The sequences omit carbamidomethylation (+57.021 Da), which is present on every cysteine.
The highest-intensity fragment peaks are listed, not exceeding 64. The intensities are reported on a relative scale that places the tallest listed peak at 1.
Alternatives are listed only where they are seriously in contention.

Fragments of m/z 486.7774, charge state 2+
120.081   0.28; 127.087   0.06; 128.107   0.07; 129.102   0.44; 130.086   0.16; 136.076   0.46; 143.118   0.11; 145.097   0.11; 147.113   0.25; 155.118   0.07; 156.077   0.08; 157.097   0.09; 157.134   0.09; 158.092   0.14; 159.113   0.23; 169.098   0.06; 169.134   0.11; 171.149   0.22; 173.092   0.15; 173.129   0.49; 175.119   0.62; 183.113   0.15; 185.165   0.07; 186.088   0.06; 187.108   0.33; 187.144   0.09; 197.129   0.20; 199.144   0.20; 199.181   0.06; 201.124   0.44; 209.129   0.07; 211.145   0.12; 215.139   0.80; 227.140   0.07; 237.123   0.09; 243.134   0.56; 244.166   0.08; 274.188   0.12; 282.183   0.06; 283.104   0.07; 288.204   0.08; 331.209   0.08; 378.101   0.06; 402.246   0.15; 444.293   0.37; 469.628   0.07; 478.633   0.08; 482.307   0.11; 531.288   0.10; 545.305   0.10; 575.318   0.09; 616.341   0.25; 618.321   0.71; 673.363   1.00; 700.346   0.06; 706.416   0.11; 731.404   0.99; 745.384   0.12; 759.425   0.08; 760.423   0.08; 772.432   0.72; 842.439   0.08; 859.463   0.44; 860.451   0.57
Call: LSVGGDIGVR
ID confidence: 99%
Theoretical neutral mass: 971.5400 Da
Bond coverage: 8 of 9
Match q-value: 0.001
Protein: eEF1A lysine and N-terminal methyltransferase (METTL13, Q8N6R0)
Residues: 375-384
Cleavage: one end was not made by the enzyme
Fragment matches: y7 (673.363) | y8 (772.432) | y1 (175.119) | a2 (173.129) | y9 (859.463) | b2 (201.124) | y4 (444.293) | y6 (616.341) | b2-H2O (183.113) | y1-NH3 (158.092) | y2 (274.188) | y3 (331.209) | y9-NH3 (842.439) | b3-H2O (282.183)

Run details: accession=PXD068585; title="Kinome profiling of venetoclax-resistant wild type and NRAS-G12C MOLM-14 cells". Species of origin: Homo sapiens. Conditions of this sample: strain: MOLM-14; material: cells; genotype: NRAS G12C; extract: multiplexed kinase inhibitor bead enrichment. Digestion: trypsin. Setup: Q Exactive HF, HCD.